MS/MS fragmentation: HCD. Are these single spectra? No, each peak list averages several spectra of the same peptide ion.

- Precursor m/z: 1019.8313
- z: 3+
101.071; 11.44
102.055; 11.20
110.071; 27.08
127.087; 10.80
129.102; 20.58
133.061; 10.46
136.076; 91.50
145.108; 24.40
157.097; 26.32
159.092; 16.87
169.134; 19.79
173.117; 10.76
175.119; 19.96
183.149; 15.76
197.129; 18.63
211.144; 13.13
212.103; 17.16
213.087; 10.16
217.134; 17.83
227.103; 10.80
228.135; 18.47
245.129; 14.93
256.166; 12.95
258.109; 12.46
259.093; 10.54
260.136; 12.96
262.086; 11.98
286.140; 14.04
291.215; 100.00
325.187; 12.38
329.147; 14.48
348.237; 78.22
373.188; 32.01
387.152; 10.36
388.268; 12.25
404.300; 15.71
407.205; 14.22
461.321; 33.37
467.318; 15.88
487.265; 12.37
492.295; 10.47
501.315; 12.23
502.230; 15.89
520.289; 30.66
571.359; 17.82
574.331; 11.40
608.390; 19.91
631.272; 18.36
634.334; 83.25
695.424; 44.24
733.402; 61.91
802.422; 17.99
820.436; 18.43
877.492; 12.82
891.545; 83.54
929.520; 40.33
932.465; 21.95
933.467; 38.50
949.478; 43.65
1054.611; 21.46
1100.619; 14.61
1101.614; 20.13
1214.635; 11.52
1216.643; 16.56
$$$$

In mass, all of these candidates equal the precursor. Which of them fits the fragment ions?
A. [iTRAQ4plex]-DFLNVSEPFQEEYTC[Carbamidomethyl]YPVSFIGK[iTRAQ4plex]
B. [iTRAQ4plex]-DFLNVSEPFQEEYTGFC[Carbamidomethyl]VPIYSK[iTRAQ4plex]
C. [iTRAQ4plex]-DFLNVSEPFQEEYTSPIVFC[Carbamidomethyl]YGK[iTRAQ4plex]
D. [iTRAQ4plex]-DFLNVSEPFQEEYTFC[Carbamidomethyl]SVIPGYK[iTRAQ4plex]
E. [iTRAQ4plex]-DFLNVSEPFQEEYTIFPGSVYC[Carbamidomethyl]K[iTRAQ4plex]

The answer is A, [iTRAQ4plex]-DFLNVSEPFQEEYTC[Carbamidomethyl]YPVSFIGK[iTRAQ4plex].

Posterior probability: 99%
Peak assignments: 101.071: immonium Q | 102.055: immonium E | 136.076: immonium Y | 145.108: cleaved tag | 169.134: int PV-28 | 197.129: int PV | 217.134: int PF-28 | 227.103: int EP | 228.135: int LN | 245.129: int PF | 258.109: int QE | 259.093: int EE | 260.136: b1 | 262.086: int TC[Carbamidomethyl] | 291.215: y1 | 348.237: y2 | 373.188: int PFQ | 387.152: int QEE | 407.205: b2 | 461.321: y3 | 492.295: a3 | 502.230: int EPFQ | 520.289: b3 | 608.390: y4 | 631.272: int PFQEE | 634.334: b4 | 695.424: y5 | 733.402: b5 | 802.422: b6-18 | 820.436: b6 | 891.545: y7 | 933.467: y22^3 | 949.478: b7 | 1054.611: y8 | 1214.635: y9